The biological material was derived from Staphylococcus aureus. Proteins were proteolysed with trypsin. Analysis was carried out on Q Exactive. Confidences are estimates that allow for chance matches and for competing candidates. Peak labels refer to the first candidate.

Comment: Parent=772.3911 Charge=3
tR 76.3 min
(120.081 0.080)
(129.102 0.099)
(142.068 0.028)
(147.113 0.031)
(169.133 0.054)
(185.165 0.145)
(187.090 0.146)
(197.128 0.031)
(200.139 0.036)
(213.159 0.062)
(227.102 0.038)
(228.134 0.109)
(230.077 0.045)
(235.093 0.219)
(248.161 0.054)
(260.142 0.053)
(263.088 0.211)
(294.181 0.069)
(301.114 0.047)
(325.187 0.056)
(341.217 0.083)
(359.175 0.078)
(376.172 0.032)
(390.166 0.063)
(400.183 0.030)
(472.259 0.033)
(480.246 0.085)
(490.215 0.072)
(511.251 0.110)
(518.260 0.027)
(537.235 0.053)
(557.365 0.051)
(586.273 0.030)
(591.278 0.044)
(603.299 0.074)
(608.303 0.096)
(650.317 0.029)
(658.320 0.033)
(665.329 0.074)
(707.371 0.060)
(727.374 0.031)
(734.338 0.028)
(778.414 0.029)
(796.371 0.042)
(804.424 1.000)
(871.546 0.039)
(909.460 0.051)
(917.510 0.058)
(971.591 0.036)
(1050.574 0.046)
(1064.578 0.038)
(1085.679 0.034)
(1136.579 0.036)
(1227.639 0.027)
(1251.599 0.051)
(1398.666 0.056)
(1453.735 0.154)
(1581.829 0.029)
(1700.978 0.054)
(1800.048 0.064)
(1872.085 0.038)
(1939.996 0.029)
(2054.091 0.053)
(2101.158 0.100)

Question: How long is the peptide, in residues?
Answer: It has 19 residues.

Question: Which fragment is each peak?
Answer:
147.113	y1
294.181	y2
480.246	y4
608.303	y5
707.371	y6
804.424	y7
917.510	y8
1064.578	y9
1227.639	y10
1453.735	y12
727.374	y12^2
1581.829	y13
1939.996	y16
263.088	b2
376.172	b3
490.215	b4
603.299	b5
734.338	b6
1251.599	b10
1398.666	b11
129.102	y1-H2O
591.278	y5-NH3
586.273	b5-NH3
909.460	b15-H2O^2
235.093	a2
169.133	internal PV-CO
197.128	internal PV
200.139	internal IN-CO
227.102	internal PE
228.134	internal IN
260.142	internal MK
325.187	internal PVQ
341.217	internal INI
359.175	internal MIN
390.166	internal PEY
472.259	internal MINI
511.251	internal PVQGE
518.260	internal KPEY
537.235	internal PEYF
650.317	internal PEYFI
658.320	internal PVQGEF
120.081	Imm-F

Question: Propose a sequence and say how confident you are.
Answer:
1. MMINIMKPEYFIPVQGEFK | confident

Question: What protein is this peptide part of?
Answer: Ribonuclease J 2 (rnj2, Q99UJ7), residues 378 to 396.

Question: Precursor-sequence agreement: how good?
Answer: The computed m/z is 772.3927; the error is therefore -2.1 ppm.

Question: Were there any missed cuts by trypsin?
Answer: No site was missed.